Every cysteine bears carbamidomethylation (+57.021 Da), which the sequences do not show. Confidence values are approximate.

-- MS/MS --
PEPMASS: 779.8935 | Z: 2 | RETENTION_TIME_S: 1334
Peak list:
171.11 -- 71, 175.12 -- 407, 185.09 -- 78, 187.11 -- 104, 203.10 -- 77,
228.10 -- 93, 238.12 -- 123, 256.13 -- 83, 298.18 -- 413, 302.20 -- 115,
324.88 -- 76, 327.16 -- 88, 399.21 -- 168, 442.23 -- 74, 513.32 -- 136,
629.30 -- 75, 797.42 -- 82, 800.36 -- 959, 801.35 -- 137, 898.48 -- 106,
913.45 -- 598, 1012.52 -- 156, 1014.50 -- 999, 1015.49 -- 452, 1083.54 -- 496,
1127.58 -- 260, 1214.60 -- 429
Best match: VSSASLTLGNTESHR
Confidence: 99%
Calculated mass: 1557.7747 Da
Matched intensity: 62%
Bond coverage: 9 of 14
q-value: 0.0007
Source protein: Carbonyl reductase (PTTT1_LOCUS46517, A0A8J9X7L1)
Protein positions: 63-77
Organism: Phaeodactylum tricornutum
Neutral mass: 1557.772 Da
Order not fixed by the main ion series: V1-S2, S3-A4, G9-N10, T11-E12, S13-H14
Peak assignments: 171.11 = int. LG, 175.12 = y1, 187.11 = b2, 256.13 = b3-H2O, 327.16 = b4-H2O, 399.21 = y3, 629.30 = y5, 800.36 = y7, 913.45 = y8, 1014.50 = y9, 1127.58 = y10, 1214.60 = y11

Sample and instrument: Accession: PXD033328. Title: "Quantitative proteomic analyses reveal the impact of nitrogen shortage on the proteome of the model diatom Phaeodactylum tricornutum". Material from Phaeodactylum tricornutum was analysed. Sample details: strain: Pt1 CCMP2561; material: cells; time: 7 days. The protease here was trypsin. Data were collected with HCD fragmentation on Q Exactive HF.